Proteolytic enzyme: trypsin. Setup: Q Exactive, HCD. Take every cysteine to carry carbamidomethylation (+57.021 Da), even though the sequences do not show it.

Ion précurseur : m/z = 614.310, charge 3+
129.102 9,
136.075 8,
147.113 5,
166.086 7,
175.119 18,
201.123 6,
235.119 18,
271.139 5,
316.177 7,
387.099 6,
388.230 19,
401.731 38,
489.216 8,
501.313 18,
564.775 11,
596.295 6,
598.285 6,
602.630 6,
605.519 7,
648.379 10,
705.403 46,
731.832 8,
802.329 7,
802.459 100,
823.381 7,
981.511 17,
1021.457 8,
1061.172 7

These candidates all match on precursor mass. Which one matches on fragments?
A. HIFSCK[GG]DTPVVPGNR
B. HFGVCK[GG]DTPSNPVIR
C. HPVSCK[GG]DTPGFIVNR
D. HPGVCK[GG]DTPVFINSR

(C)
A count of matched b and y ions gives 1 for A, 1 for B, 9 for C and 2 for D.

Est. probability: 99%
Fragment ions: 175.12 y1, 235.12 b2, 316.18 b3-18, 388.23 y3, 401.73 y7^2+, 501.31 y4, 648.38 y5, 705.40 y6, 802.46 y7, 823.38 b6, 1021.46 b8-18